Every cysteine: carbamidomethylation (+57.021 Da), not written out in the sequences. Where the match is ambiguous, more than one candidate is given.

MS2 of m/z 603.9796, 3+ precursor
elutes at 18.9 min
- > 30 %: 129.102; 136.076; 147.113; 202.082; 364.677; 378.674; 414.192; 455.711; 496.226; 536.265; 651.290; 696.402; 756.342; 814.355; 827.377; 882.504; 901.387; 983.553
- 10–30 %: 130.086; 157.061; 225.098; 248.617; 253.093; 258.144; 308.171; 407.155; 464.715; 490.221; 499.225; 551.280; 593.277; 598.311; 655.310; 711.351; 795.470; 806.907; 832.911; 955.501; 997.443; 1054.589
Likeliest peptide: SHRDPYATSVGHLIEK - very strong, 99%
Modified residues: none | Theoretical neutral mass: 1808.9169 Da | Intensity explained: 58% | Backbone bonds with an ion: 10 of 15 | Taxon: Homo sapiens | Stretches of unproven order: S1-H2, R3-D4, G11-L13, I14-E15
Assignments: y1 = 147.113 | y6 = 696.402 | y7 = 795.470 | y8 = 882.504 | y9 = 983.553 | y10 = 1054.589 | b2 = 225.098 | b4 = 496.226 | b4^2 = 248.617 | b5 = 593.277 | b6 = 756.342 | b6^2 = 378.674 | b7 = 827.377 | b7^2 = 414.192 | b8^2 = 464.715 | b13^2 = 711.351 | y1-H2O = 129.102 | y1-NH3 = 130.086 | y2-H2O = 258.144 | b8-H2O^2 = 455.711 | b9-H2O = 997.443 | b9-H2O^2 = 499.225 | int. GHL = 308.171 | Imm-Y = 136.076

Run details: This one is from Homo sapiens. Recorded for this sample: run type: fraction series; strain: Hep3B; material: cells; health: hepatocellular carcinoma; method: Q Exactive, data-dependent LC-MS/MS; fraction: fraction 3. Ions fragmented via HCD.